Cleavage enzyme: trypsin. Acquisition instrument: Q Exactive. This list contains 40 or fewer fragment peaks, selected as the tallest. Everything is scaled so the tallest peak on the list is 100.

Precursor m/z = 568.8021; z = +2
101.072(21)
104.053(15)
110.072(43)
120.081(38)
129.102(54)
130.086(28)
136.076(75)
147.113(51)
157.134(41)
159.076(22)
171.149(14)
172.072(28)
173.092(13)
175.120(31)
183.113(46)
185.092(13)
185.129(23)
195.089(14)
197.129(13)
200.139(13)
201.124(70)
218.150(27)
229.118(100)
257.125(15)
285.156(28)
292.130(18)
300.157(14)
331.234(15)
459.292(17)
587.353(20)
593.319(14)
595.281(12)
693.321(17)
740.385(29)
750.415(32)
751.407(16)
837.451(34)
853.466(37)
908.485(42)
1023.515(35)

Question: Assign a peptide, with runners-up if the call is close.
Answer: LDASYQQLAK
Probability: 99%
Alternatives: n/a

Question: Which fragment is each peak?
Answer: b2 = 229.118, imm Y = 136.076, a2 = 201.124, y1-H2O = 129.102, y1 = 147.113, y8 = 908.485, internal-LA-CO = 157.134, y9 = 1023.515, y7 = 837.451, y6 = 750.415, y1-NH3 = 130.086, y2 = 218.150, internal-LA = 185.129, internal-AS = 159.076, imm Q = 101.072, y5 = 587.353, internal-YQ = 292.130, y4 = 459.292, y3 = 331.234, internal-QQ = 257.125, b3 = 300.157, y2-H2O = 200.139
Looks chimeric with: NGIIFSPHPR [z=2] - b2 = 172.072, y1 = 175.120, b3 = 285.156, y5 = 593.319, y6 = 740.385, y7 = 853.466